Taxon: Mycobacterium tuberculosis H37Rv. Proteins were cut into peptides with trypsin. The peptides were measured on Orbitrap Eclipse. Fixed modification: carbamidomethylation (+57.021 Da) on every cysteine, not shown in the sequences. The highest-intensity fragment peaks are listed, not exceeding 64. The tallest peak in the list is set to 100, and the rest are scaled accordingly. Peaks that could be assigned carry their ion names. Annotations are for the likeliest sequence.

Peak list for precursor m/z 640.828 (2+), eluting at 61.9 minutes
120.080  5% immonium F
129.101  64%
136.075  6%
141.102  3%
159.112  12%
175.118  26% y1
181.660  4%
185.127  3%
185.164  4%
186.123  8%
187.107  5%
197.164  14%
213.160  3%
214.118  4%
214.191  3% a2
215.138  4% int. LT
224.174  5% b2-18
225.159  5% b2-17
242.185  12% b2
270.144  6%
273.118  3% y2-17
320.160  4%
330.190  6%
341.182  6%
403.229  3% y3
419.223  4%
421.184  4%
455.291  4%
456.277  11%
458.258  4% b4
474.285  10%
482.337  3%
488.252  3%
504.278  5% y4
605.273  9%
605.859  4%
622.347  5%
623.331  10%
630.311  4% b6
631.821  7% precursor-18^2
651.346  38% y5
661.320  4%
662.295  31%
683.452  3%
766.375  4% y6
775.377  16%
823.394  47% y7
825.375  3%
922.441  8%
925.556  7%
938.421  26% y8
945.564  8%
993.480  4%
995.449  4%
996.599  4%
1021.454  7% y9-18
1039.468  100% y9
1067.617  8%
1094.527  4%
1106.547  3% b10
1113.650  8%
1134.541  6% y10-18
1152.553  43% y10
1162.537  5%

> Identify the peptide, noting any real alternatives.
* KLTDGDFTLDR - high, 99%